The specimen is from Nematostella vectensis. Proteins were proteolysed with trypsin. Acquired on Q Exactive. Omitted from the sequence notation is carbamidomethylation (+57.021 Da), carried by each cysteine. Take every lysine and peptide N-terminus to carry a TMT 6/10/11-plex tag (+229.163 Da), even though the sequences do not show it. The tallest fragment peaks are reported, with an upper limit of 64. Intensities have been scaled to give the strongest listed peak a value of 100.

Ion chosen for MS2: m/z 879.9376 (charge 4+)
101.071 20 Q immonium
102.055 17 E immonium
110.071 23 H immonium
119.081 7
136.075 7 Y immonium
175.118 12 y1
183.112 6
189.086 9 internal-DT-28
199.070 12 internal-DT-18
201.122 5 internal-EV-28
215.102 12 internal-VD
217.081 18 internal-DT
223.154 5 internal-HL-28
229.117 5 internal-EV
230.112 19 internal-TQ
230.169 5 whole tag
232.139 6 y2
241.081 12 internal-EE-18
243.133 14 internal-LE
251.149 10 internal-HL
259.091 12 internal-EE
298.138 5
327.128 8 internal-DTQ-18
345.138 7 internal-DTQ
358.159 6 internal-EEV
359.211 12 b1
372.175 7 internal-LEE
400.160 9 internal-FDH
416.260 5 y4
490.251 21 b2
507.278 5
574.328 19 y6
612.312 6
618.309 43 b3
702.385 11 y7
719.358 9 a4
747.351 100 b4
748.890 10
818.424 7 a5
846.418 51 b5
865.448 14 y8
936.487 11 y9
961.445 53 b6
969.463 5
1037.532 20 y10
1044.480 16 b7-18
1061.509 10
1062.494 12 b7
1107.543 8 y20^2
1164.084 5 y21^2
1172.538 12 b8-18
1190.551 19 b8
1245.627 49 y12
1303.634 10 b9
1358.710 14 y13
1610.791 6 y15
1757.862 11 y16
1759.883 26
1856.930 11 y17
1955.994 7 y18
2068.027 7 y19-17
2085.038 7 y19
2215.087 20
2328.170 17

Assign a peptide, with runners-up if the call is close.
EMQEVDTQLEEVVFDHLHATAYQGTALGR (almost certain)

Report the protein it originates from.
Mitochondrial-processing peptidase subunit beta (NEMVEDRAFT_v1g168160, A7S9Y6), residues 178 to 206.

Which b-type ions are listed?
b1, b2, b3, b4, b5, b6, b7, b8 and b9.

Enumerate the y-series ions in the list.
y1, y2, y4, y6, y7, y8, y9, y10, y12, y13, y15, y16, y17, y18, y19, y20 and y21.